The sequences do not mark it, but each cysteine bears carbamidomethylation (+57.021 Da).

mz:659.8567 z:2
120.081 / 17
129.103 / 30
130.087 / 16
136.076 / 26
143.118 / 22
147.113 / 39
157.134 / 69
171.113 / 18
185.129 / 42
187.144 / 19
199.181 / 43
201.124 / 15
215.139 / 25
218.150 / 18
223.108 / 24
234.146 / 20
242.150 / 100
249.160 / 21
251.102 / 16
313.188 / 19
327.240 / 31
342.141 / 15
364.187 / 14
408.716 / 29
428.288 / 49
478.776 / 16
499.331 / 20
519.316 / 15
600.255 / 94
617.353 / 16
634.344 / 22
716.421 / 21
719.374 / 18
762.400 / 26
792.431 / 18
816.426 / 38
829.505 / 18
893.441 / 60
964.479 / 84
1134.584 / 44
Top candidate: ALGLAMQDATLSK - almost certain, 99%
Mass error: +2.0 ppm
Share of listed intensity explained: 53%
Cleavages seen: 9 of 12
Source protein: Superkiller complex protein 3 (SKIC3, Q6PGP7)
Taxon: Homo sapiens
Stretches of unproven order: A1-L2, A9-L11
Interpreted peaks: y1-H2O at 129.10, y1-NH3 at 130.09, LG-CO internal at 143.12, y1 at 147.11, a2 at 157.13, LG internal at 171.11, b2 at 185.13, TL-CO internal at 187.14, LS internal at 201.12, TL internal at 215.14, y2 at 234.15, b3 at 242.15, y5 at 519.32, y6 at 634.34, y7 at 762.40, y8 at 893.44, y9 at 964.48, y11 at 1134.58

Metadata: Sample source (organism): Homo sapiens. Recorded for this sample: material: colorectal tissue, microdissected cells (FFPE); clinical group: adenoma. Spectra were acquired by HCD fragmentation.